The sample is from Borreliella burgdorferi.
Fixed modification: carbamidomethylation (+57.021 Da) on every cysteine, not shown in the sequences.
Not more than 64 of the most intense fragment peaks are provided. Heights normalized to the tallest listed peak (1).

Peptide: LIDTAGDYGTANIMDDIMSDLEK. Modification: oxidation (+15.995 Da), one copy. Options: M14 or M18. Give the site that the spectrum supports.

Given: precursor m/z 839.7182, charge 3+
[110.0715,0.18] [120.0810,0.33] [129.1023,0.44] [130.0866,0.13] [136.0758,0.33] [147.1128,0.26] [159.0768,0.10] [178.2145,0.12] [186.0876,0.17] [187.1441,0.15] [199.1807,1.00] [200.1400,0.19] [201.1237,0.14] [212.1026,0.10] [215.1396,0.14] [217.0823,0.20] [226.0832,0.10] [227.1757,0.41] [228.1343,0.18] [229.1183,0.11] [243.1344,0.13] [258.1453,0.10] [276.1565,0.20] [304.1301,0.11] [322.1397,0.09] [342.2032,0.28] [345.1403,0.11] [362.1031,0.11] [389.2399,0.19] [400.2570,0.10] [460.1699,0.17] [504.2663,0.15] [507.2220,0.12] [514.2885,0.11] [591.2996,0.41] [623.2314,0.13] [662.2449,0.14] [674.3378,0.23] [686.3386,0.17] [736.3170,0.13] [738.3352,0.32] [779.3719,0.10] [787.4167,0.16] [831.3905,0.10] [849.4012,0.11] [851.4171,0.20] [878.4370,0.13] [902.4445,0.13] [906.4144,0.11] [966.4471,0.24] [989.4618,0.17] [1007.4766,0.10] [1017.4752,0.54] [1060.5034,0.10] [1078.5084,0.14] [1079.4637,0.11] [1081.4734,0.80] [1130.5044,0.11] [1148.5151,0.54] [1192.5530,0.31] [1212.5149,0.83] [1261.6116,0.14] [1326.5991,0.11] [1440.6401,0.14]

Placement on M18 fits y6 at 738.3352, y8 at 966.4471 and y9 at 1081.4734; placement on M14 does not. M18 carries the modification: LIDTAGDYGTANIMDDIM[Oxidation]SDLEK.

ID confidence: firm, 99%
Fragment annotation:
ion	m/z
y1	147.1128
y2	276.1565
y3	389.2399
y4	504.2663
y5	591.2996
y6	738.3352
y7	851.4171
y8	966.4471
y9	1081.4734
y10	1212.5149
b2	227.1757
b3	342.2032
b5	514.2885
b7	686.3386
b8	849.4012
b9	906.4144
b10	1007.4766
b11	1078.5084
b12	1192.5530
y1-H2O	129.1023
y1-NH3	130.0866
y2-H2O	258.1453
y6-CH4SO	674.3378
y7-CH4SO	787.4167
y8-CH4SO	902.4445
y9-CH4SO	1017.4752
y10-CH4SO	1148.5151
y11-CH4SO	1261.6116
y20-H2O²⁺	1079.4637
b8-H2O	831.3905
b10-H2O	989.4618
b11-H2O	1060.5034
a2	199.1807
a9	878.4370
internal GT	159.0768
internal AN	186.0876
internal NI-CO	200.1400
internal ID-CO	201.1237
internal LE-CO	215.1396
internal DT	217.0823
internal NI	228.1343
internal ID	229.1183
internal LE	243.1344
internal YGT-H2O	304.1301
internal YGT	322.1397
internal DTAG	345.1403
internal MDD	362.1031
Imm-Y	136.0758